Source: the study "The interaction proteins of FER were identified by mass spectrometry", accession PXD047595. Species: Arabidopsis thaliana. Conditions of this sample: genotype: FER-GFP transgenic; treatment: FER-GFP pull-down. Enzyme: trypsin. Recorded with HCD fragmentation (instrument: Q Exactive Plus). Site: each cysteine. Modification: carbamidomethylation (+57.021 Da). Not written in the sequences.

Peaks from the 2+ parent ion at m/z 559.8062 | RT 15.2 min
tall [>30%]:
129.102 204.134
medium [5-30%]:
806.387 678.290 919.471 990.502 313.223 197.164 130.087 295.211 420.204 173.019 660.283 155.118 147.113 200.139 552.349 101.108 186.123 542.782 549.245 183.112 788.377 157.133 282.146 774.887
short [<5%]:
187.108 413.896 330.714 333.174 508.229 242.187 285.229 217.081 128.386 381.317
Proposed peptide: KAIKEESEGK
Probability correct: 99%
Runners-up: none in contention
Calculated mass: 1117.5979 Da; Mass error: -0.0 ppm; Share of listed intensity explained: 82%; Backbone bonds with an ion: 9 of 9; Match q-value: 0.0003
Annotation:
a1	101.108
y1-H2O	129.102
y1-NH3	130.087
y1	147.113
b2-NH3	183.112
y2-H2O	186.123
y2-NH3	187.108
b2	200.139
y2	204.134
internal ES	217.081
internal IK	242.187
a3	285.229
b3-H2O	295.211
b3	313.223
y3	333.174
y4	420.204
y5	549.245
b5-H2O	552.349
y6-H2O	660.283
y6	678.290
y7-H2O	788.377
y7	806.387
y8	919.471
y9	990.502